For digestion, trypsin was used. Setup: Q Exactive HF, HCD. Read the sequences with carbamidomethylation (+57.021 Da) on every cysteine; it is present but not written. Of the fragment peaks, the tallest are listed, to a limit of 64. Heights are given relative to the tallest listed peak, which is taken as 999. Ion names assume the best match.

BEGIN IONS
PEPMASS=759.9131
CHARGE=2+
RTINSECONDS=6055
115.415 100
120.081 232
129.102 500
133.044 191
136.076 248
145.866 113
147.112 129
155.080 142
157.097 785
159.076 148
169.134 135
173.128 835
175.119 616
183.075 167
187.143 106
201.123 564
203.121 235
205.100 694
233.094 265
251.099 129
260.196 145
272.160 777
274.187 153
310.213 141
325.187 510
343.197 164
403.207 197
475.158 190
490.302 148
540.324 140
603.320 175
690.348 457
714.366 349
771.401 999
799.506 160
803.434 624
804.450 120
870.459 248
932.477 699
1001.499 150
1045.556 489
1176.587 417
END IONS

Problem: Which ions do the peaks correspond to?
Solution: 175.119 y1 +R, 403.207 y5, 603.320 y7 +SI, 690.348 y8 +S, 803.434 y9 +L, 932.477 y10 +E, 1045.556 y11 +L, 201.123 b2 +SI, 272.160 b3 +A, 343.197 b4 +A, 325.187 b4-H2O, 173.128 a2

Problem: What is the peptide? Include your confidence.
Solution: SIAAMLELSSIGGGGR
How sure: good
Lower-ranked matches: -

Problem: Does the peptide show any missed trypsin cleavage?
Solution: No missed cleavages.

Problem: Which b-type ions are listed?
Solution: b2, b3 and b4.